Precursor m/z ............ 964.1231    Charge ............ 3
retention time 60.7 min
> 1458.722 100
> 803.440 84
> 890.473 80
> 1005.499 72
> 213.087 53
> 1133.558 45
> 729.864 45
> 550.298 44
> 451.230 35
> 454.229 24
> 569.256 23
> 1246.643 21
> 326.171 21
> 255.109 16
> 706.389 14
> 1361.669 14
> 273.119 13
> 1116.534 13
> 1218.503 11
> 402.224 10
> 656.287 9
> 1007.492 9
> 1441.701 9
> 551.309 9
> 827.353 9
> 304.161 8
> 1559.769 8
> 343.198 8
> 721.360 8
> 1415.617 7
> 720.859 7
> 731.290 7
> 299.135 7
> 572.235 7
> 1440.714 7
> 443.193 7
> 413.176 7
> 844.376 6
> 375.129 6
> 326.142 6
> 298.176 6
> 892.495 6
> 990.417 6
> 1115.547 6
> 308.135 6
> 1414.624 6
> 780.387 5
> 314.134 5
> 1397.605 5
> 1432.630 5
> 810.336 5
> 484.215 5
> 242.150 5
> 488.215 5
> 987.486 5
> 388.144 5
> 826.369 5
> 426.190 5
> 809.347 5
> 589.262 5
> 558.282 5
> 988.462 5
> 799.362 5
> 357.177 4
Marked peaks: no ion series assigned
Peptide call: no reliable match
Observed mass: 2889.347 Da

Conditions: Sample origin: Caulobacter vibrioides. Recorded for this sample: strain: NA1000 derivative; material: cells; extract: anti-FLAG co-immunoprecipitation after formaldehyde crosslinking. The digesting enzyme was trypsin. The peptide ions were fragmented by HCD; the mass spectrometer was Q Exactive Plus.